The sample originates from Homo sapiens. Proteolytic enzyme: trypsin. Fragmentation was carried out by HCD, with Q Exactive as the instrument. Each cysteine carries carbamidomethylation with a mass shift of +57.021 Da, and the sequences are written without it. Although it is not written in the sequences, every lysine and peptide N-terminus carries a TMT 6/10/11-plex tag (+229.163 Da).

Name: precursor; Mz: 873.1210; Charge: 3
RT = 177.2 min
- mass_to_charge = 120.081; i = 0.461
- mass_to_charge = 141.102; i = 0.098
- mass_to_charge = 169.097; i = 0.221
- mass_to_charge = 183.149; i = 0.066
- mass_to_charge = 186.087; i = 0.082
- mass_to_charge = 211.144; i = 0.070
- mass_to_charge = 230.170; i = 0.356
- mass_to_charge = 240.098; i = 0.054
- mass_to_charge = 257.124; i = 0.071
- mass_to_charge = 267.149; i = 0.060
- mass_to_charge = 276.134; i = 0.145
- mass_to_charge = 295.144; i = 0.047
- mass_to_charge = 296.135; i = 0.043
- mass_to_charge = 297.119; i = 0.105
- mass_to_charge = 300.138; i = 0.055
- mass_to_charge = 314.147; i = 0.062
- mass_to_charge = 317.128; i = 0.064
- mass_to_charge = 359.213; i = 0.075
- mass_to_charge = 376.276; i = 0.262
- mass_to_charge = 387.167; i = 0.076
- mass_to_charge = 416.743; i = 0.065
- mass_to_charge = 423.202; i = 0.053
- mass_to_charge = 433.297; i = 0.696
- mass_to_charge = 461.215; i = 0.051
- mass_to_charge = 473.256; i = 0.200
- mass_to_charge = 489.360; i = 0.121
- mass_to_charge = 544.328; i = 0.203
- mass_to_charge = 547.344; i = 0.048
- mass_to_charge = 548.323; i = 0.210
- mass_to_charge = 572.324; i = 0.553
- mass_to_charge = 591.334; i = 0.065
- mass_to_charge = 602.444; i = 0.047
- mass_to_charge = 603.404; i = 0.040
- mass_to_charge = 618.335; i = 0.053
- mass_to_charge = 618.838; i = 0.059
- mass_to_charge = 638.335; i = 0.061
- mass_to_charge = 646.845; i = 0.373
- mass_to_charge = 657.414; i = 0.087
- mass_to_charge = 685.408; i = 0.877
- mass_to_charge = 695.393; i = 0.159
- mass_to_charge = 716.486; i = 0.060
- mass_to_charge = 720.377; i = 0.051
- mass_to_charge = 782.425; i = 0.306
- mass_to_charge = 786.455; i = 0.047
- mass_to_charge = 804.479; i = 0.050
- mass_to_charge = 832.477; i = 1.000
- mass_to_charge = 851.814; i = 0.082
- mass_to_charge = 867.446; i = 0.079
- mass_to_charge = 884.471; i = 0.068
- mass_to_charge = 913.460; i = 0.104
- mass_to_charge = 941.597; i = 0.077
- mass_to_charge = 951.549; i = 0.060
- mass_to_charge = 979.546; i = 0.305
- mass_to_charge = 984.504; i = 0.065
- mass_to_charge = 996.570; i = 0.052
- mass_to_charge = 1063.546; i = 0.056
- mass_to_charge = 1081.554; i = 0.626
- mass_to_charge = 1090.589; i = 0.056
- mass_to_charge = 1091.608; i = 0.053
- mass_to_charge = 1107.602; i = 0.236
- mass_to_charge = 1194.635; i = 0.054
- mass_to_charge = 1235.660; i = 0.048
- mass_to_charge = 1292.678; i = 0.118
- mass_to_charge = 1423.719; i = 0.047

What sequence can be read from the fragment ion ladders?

Since the precursor at m/z 873.1210 has charge 3+, its neutral mass is 2616.341 Da.

The y series is read from the C-terminus and starts from water plus a proton (19.018):
y1 376.276: +357.258 = K(+229.16)
y2 433.297: +57.021 = G
y3 548.323: +115.026 = D
y4 695.393: +147.070 = F
y5 782.425: +87.032 = S
y6 913.460: +131.035 = M
y7 984.504: +71.044 = A
y8 1081.554: +97.050 = P
y9 1194.635: +113.081 = L/I
From: last y ion; to: whole peptide (MH+); difference: 1422.71 = an unread stretch

The b ions, taken from the N-terminus, build up from a proton (1.007):
b1 359.213: +358.206 = E with the terminal +229.16
b2 473.256: +114.043 = N
b3 572.324: +99.068 = V
b4 685.408: +113.084 = L/I
b5 832.477: +147.069 = F
b6 979.546: +147.069 = F
b7 1107.602: +128.056 = Q
b8 1235.660: +128.058 = Q
b9 1292.678: +57.018 = G
b10 1423.719: +131.041 = M

The peptide that matches is ENVIFFQQGMLPAMSFDGK, with a calculated mass of 2616.349 Da. The ladders do not distinguish L from I.

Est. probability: 99%
Labelled peaks:
832.477 b5
685.408 b4
433.297 y2
1081.554 y8
572.324 b3
120.081 Imm-F
230.170 cleaved tag
782.425 y5
979.546 b6
376.276 y1
1107.602 b7
169.097 PA internal
548.323 y3
544.328 a3
473.256 b2
695.393 y4
276.134 FQ internal
1292.678 b9
913.460 y6
141.102 PA-CO internal
657.414 a4
186.087 QG internal
867.446 precursor-NH3+++
387.167 PAMS internal
359.213 b1
257.124 QQ internal
211.144 LP internal
183.149 LP-CO internal
984.504 y7
317.128 QGM internal
314.147 QQG internal
267.149 FF-CO internal
951.549 a6
1063.546 y8-H2O
300.138 PAM internal
1194.635 y9
423.202 FFQ internal
461.215 FQQG internal
804.479 a5
1235.660 b8
295.144 FF internal
1423.719 b10